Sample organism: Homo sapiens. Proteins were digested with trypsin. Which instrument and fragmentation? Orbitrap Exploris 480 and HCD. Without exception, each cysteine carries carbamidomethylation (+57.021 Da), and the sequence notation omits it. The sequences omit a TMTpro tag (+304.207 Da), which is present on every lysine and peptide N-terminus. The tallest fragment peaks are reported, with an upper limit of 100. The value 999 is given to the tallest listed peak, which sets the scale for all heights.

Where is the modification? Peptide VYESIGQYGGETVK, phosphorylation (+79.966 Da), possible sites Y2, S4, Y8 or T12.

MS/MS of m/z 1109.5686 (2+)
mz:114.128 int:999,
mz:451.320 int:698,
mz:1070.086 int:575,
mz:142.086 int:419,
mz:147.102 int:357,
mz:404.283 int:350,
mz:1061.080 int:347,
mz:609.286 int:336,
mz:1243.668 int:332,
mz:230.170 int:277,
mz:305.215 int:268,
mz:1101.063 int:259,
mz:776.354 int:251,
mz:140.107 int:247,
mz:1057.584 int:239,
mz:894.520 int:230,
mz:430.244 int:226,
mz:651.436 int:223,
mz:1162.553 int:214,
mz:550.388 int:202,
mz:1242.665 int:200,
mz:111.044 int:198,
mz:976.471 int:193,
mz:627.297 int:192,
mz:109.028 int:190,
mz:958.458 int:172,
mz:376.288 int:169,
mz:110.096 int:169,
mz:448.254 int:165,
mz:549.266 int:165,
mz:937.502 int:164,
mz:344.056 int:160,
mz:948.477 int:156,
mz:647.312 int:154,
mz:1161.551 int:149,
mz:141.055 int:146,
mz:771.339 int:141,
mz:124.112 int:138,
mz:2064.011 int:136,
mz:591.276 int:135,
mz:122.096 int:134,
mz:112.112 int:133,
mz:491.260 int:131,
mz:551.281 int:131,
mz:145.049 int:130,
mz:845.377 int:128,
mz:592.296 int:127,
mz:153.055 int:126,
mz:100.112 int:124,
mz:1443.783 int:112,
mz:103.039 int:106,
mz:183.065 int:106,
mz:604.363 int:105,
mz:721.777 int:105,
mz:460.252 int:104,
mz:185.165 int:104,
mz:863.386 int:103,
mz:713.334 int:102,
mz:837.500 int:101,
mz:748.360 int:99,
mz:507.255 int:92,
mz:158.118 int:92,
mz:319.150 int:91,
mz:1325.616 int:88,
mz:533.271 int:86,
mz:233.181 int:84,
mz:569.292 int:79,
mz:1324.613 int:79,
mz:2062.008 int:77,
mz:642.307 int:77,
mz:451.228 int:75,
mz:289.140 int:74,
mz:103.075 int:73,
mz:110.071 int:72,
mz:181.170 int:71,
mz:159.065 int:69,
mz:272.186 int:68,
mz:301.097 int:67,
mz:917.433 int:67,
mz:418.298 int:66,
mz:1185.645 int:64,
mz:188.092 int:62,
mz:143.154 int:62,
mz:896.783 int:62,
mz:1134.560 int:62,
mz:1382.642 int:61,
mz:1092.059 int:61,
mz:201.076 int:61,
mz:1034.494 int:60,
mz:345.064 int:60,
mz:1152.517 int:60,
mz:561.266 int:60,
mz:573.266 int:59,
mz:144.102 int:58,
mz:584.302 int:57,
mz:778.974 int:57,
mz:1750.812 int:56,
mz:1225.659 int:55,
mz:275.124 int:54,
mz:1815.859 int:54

The modification sits at Y2, so the peptide is VY(ph)ESIGQYGGETVK. A modification at Y2 accounts for b_2+ at 647.312 and b_3+ at 776.354, whereas one at S4 does not. The evidence from b_3+ at 776.354, y_7+ at 1057.584 and y_9+ at 1242.665 fits Y2 and not Y8. The site that agrees with b_3+ at 776.354, y_6+ at 894.520 and y_7+ at 1057.584 is Y2 and not T12.

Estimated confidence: 0.99
Annotation:
- 305.215: tag ion
- 376.288: a_1+
- 404.283: b_1+
- 451.320: y_1+
- 550.388: y_2+
- 647.312: b_2+
- 651.436: y_3+
- 748.360: a_3+
- 776.354: b_3+
- 837.500: y_5+
- 845.377: b_4-H2O+
- 863.386: b_4+
- 894.520: y_6+
- 948.477: a_5+
- 958.458: b_5-H2O+
- 976.471: b_5+
- 1057.584: y_7+
- 1101.063: precursor-NH3++
- 1161.551: b_7+
- 1162.553: b_7+ M+1
- 1185.645: y_8+
- 1242.665: y_9+
- 1324.613: b_8+
- 1325.616: b_8+ M+1